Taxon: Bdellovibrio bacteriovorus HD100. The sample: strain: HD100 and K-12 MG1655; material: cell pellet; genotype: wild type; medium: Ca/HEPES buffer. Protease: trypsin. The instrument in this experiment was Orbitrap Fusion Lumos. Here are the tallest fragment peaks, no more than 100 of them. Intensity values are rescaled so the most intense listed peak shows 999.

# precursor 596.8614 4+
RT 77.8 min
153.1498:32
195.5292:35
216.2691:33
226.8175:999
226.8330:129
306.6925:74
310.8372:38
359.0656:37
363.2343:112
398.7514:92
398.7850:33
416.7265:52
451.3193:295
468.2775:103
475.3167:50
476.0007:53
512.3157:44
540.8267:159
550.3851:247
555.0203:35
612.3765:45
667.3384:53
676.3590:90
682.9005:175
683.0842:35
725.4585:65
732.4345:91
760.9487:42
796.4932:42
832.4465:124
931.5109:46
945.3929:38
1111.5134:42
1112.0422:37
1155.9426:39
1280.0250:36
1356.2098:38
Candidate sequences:
- (+304.21)-GIHIAVQGLGNVGSNLVK(+304.21), probability 65%
- (+304.21)-GLHIAVQGLGNVGSNLVK(+304.21), probability 35%
Leucine and isoleucine cannot be told apart here.
Peak labels (top candidate): 306.6925 -> b3^2; 363.2343 -> b4^2; 398.7514 -> b5^2; 451.3193 -> y1; 475.3167 -> b2; 512.3157 -> b7^2; 540.8267 -> b8^2; 550.3851 -> y2; 612.3765 -> b3; 682.9005 -> b11^2; 725.4585 -> b4; 732.4345 -> b12^2; 760.9487 -> b13^2; 796.4932 -> b5